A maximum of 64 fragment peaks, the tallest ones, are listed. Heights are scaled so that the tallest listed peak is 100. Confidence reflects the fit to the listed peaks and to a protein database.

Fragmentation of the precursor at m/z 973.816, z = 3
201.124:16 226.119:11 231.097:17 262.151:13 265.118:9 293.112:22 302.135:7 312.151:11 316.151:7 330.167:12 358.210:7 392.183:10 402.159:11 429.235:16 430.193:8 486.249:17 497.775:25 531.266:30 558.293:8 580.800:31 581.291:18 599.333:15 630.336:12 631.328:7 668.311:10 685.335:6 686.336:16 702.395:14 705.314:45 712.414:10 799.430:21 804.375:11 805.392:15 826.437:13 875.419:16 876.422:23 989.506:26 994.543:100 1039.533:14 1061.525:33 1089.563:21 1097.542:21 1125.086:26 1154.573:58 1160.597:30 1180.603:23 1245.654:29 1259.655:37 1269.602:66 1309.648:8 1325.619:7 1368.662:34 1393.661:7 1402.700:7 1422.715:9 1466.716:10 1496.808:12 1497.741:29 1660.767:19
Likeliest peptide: TEAQKQIFDVVYEVDGCPANLLSSHR (near certain)
Modifications: none
Chemical formula: C127H199N35O42S
Monoisotopic mass: 2918.4233 Da
Explained intensity: 63%
Cleavages seen: 19 of 25
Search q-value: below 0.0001
From protein: Protein ECT2 (Ect2, Q07139)
Protein positions: 645-670
Residues whose order the peaks leave open: T1-E2, F8-D9, P18-A19, S23-R26
Fragment matches: y4 (486.249), y5 (599.333), y6 (712.414), y7 (826.437), y9 (994.543), y9^2 (497.775), y10 (1097.542), y11 (1154.573), y12 (1269.602), y13 (1368.662), y14 (1497.741), y15 (1660.767), y23^2 (1309.648), b2 (231.097), b3 (302.135), b4 (430.193), b5 (558.293), b6 (686.336), b7 (799.430), b9 (1061.525), b9^2 (531.266), b10 (1160.597), b10^2 (580.800), b11 (1259.655), b11^2 (630.336), b12 (1422.715), int(LS) (201.124), int(YE-28) (265.118), int(YE) (293.112), int(VYE) (392.183)

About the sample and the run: The sample was sourced from Mus musculus. Experimental condition: material: nuclear extract; extract: GFP-trap immunoprecipitate. Peptides were generated by digestion with trypsin. Spectra from Q Exactive HF-X, fragmentation method HCD.